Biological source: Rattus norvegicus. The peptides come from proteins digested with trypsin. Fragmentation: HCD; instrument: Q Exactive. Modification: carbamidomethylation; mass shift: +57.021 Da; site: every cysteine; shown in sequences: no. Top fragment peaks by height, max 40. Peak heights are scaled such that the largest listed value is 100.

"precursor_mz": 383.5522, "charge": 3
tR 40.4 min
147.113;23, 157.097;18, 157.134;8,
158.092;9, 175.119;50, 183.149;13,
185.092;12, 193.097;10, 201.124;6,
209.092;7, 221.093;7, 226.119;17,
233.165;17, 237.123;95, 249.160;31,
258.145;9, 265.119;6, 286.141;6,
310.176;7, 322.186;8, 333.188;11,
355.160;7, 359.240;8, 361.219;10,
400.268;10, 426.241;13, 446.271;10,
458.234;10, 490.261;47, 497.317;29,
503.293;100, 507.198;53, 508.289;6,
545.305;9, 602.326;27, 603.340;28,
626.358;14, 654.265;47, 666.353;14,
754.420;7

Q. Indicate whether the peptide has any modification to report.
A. No modification to report.

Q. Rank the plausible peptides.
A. SPLPQEPPRK
Reliability: 99%

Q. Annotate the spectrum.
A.
147.113 y1
400.268 y3
497.317 y4
249.160 y4^2
626.358 y5
754.420 y6
426.241 y7^2
185.092 b2
157.097 a2

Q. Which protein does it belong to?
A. Alpha-1-inhibitor 3 (A1i3, P14046), residues 713 to 722 (shared; other genes: 1).

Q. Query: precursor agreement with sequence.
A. Computed m/z 383.5523, giving -0.2 ppm error.

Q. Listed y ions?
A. y1, y3, y4, y5, y6 and y7.